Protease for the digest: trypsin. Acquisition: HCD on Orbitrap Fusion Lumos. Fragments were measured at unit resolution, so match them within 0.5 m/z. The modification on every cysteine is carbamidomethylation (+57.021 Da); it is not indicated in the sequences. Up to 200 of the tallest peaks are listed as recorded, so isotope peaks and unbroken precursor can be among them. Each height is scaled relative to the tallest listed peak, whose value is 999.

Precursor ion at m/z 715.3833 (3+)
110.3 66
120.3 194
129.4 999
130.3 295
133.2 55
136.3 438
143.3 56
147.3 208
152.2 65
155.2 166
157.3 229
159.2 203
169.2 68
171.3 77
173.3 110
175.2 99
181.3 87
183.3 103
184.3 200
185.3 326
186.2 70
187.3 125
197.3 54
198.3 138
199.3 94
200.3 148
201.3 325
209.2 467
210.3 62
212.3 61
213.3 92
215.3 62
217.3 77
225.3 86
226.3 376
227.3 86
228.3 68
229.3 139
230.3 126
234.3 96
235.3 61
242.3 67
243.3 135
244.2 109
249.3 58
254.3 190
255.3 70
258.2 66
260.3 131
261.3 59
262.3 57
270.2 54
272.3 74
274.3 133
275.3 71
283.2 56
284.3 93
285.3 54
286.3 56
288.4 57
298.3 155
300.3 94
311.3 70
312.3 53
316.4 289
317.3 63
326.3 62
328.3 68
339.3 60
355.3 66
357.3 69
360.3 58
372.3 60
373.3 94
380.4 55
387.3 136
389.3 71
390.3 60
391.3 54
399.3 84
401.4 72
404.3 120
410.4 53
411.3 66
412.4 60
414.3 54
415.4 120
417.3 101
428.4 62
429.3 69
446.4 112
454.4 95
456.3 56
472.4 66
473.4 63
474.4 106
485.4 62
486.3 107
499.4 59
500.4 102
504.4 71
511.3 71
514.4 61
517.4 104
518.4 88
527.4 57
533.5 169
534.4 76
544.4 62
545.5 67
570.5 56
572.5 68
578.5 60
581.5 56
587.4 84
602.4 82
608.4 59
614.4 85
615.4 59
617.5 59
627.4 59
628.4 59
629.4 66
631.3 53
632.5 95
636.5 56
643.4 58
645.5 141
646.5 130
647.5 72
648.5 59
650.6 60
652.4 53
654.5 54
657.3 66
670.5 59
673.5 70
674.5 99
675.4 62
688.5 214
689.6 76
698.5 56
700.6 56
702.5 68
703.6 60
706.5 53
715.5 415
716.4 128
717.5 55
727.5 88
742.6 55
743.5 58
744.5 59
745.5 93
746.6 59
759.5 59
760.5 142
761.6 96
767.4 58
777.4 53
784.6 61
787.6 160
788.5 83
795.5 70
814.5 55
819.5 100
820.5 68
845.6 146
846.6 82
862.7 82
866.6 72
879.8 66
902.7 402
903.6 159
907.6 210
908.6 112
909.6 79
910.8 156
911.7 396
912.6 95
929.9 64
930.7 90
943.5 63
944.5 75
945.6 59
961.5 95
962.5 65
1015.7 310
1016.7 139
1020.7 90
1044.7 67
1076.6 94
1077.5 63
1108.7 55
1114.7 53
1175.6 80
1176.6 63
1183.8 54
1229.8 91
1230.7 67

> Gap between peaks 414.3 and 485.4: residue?
The peaks are 71.1 apart, matching alanine (A) with residue mass 71.0.

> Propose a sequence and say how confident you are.
ALTKAEMSEYLFDKLGLSK (firm)

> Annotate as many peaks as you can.
120.3,F immonium
129.4,y1-H2O+
136.3,Y immonium
147.3,y1+
157.3,a2+
185.3,b2+
234.3,y2+
243.3,b5++
286.3,b3+
373.3,b7++
387.3,y4-NH3+
404.3,y4+
414.3,b4+
485.4,b5+
500.4,y5-NH3+
517.4,y5+
614.4,b6+
645.5,y6+
727.5,b7-H2O+
745.5,b7+
746.6,b7+ 13C
760.5,y7+
907.6,y8+
908.6,y8+ 13C
961.5,b9+
962.5,b9+ 13C
1020.7,y9+
1183.8,y10+